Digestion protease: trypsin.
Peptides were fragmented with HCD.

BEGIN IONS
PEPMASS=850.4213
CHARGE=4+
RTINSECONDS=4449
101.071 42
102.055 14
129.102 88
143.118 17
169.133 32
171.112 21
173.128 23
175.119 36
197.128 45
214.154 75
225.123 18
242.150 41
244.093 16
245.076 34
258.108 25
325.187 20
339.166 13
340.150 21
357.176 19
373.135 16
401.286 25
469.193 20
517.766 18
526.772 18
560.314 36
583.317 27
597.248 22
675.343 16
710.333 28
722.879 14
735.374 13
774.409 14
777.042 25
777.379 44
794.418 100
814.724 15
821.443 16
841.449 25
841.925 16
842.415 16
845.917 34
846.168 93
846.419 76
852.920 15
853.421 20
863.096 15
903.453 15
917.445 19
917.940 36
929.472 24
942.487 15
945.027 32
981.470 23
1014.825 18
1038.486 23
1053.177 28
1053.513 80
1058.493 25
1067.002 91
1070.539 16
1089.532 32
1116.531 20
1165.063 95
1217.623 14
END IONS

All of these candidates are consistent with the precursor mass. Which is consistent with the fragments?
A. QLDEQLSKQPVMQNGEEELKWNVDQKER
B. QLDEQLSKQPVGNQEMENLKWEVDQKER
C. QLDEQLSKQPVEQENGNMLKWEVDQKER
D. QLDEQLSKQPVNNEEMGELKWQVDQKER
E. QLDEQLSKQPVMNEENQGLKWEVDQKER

B, sequence QLDEQLSKQPVGNQEMENLKWEVDQKER. Ion matches (b and y): 15 for A, 22 for B, 17 for C, 14 for D and 17 for E.

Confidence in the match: confident, 99%
Explained peaks: 1165.063 y19++ | 846.168 p-NH3++++ | 1067.002 y17++ | 1053.513 b9-NH3 | 846.419 p-NH3++++ iso1 | 214.154 a2 | 197.128 int. PV | 777.379 y19+++ iso1 | 101.071 a1 | 242.150 b2 | 560.314 y4 | 917.940 y14++ iso1 | 175.119 y1 | 245.076 int. DE | 845.917 p-H2O++++ | 1089.532 y8 | 169.133 int. PV-CO | 710.333 b6-NH3 | 1053.177 y26+++ | 258.108 int. EQ | 777.042 y19+++ | 1058.493 y17-NH3++ | 981.470 y15++ | 1038.486 y16++ | 597.248 b5-NH3 | 340.150 b3-NH3 | 469.193 b4-NH3 | 1116.531 y18++ | 853.421 y13++ iso1 | 325.187 int. QPV | 357.176 b3 | 917.445 y14++ | 526.772 b9-H2O++ | 1014.825 y25+++ | 225.123 b2-NH3 | 675.343 y5 | 244.093 int. EN | 1070.539 b9 | 373.135 int. DEQ | 903.453 y7 | 942.487 b8 | 852.920 y13++ | 774.409 y6 | 102.055 imm. E | 1217.623 y9 | 722.879 y11++ | 339.166 b3-H2O